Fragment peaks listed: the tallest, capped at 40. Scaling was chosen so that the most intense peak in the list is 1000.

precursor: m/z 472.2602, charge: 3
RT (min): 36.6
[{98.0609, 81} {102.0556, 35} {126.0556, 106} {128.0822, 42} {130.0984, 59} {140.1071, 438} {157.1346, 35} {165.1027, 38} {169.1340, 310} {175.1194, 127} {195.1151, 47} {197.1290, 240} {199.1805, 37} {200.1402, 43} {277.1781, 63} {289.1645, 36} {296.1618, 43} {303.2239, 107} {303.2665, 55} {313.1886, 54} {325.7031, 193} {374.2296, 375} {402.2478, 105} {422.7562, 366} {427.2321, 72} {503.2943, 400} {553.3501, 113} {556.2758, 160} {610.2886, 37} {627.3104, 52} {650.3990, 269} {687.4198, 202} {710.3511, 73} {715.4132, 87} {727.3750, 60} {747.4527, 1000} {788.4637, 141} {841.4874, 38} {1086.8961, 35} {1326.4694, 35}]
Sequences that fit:
1. (prop)-KGANEATK(prop)TLNR | 0.50
2. K(prop)GANEATK(prop)TLNR | 0.40
3. something else | 0.10
The fragments leave the site open.
Source protein: NHP2-like protein 1 (SNU13, P55769); Residues: 37-48; Neutral mass: 1413.759 Da
Peak annotations (top candidate):
m/z 175.1194: y1
m/z 289.1645: y2
m/z 402.2478: y3
m/z 503.2943: y4
m/z 687.4198: y5
m/z 788.4637: y6
m/z 313.1886: b3
m/z 427.2321: b4
m/z 556.2758: b5
m/z 627.3104: b6
m/z 841.4874: y7-H2O
m/z 296.1618: b3-NH3
m/z 610.2886: b6-NH3
m/z 710.3511: b7-H2O
m/z 157.1346: a1
m/z 102.0556: Imm-E

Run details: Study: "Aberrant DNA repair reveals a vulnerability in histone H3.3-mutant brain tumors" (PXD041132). Sample species: Homo sapiens. Experimental condition: run type: blank. The proteins had been digested by trypsin. The mass spectrometer used was Q Exactive HF, with HCD as the fragmentation method.